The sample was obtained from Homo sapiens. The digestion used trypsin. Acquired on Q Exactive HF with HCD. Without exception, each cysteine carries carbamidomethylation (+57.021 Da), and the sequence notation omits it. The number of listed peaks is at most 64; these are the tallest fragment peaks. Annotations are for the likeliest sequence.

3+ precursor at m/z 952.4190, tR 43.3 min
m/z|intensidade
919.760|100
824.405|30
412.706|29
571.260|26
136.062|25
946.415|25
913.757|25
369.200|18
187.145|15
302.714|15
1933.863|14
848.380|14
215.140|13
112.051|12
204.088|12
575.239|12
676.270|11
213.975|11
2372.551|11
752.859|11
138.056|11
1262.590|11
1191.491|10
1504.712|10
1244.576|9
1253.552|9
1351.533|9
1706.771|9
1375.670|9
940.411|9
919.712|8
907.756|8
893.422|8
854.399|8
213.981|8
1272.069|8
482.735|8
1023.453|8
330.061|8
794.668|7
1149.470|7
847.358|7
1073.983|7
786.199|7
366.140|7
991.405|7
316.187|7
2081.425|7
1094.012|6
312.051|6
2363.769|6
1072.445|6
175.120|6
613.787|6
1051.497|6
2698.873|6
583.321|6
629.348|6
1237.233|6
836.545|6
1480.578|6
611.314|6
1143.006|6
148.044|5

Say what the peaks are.
175.120 (y1) | 187.145 (a2) | 215.140 (b2) | 316.187 (b3) | 369.200 (y3) | 412.706 (y8++) | 482.735 (y10-H3PO4++) | 571.260 (y5) | 575.239 (y11++) | 583.321 (a6) | 611.314 (b6) | 676.270 (y13++) | 752.859 (b15++) | 824.405 (y8) | 847.358 (y25+++) | 893.422 (y9-H3PO4) | 919.760 (p-H3PO4+++) | 946.415 (p-H2O+++) | 991.405 (y9) | 1023.453 (y21-H3PO4++) | 1051.497 (y11-H3PO4) | 1072.445 (y21++) | 1073.983 (y22-H3PO4++) | 1094.012 (b23-H3PO4++) | 1143.006 (b23++) | 1149.470 (y11) | 1191.491 (y23++) | 1244.576 (b13-H2O) | 1253.552 (y13-H3PO4) | 1262.590 (b13) | 1272.069 (y26-H3PO4++) | 1351.533 (y13) | 1375.670 (b14) | 1480.578 (y14) | 1504.712 (b15) | 1706.771 (b17) | 1933.863 (b20-H3PO4)

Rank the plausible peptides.
TITSAHTSSTSTSLESDSAS(ph)PGVSDHGR
Confidence in the match: 0.99